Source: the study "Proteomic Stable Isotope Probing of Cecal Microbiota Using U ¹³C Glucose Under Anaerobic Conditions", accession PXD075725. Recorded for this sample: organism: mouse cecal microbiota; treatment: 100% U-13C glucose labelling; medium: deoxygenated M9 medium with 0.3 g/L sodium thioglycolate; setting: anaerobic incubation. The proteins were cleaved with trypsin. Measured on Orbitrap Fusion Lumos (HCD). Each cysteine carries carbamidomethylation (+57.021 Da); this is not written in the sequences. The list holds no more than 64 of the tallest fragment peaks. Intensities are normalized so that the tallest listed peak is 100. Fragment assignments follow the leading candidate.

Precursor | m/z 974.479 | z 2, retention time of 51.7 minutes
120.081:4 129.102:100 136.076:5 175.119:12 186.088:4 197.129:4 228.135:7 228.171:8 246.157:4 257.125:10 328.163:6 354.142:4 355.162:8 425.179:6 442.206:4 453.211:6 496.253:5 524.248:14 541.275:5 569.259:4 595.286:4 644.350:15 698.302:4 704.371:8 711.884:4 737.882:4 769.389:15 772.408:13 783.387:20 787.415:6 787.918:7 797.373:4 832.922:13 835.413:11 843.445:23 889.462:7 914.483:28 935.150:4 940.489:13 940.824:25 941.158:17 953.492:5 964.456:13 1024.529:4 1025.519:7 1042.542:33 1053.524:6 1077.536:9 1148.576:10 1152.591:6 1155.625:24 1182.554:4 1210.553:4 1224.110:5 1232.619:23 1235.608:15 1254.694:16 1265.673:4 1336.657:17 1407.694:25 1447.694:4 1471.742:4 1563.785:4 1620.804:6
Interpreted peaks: {"y1": 175.119, "int AGG": 186.088, "int GVA": 228.135, "b3": 257.125, "b4": 328.163, "b6-NH3": 425.179, "b6": 442.206, "b7-NH3": 524.248, "b7": 541.275, "b8-NH3": 595.286, "y6": 704.371, "y7": 835.413, "y8": 964.456, "y9": 1077.536, "y10": 1148.576, "y11": 1235.608, "y12": 1336.657, "y13": 1407.694, "y15": 1563.785, "y16": 1620.804}
Top hit: AANAGGVATSALEMSQNSLR
P(correct): 99%
Calculated mass: 1946.9480 Da
Share of listed intensity explained: 27%
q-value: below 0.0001
Observed mass: 1946.943 Da
Order taken from the database: A1-N3, S15-L19